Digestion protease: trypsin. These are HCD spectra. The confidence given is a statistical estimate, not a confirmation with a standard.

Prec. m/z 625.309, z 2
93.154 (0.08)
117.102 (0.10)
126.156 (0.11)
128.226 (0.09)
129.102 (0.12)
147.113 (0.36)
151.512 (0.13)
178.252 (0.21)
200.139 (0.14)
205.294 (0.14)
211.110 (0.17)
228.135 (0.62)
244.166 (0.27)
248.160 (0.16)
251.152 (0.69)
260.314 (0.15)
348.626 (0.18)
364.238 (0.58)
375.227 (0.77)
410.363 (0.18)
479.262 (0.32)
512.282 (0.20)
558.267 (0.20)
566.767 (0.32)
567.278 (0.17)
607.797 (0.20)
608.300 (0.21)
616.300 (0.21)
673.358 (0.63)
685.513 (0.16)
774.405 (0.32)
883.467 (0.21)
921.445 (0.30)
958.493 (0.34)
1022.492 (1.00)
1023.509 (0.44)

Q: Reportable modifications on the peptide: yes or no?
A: Yes, modified as follows: oxidation on M4.

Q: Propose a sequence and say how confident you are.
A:
- VQTM(+15.99)TPEQATK [confident, 99%]

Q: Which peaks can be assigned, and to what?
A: y1-H2O at 129.102; y1 at 147.113; a2 at 200.139; b2-NH3 at 211.110; b2 at 228.135; y2 at 248.160; y10-H2O++ at 566.767; precursor-H2O++ at 616.300; y6 at 673.358; y7 at 774.405; y8 at 921.445; y9-CH4SO at 958.493; y9 at 1022.492

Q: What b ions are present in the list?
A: b2.

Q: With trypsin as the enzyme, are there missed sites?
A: No missed sites.

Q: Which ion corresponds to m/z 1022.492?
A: m/z 1022.492 is due to y9, that is, the last 9 residues (TMTPEQATK), charge 1+.

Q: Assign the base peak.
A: The annotation at m/z 1022.492 is y9, which stands for the last 9 residues (TMTPEQATK), charge 1+.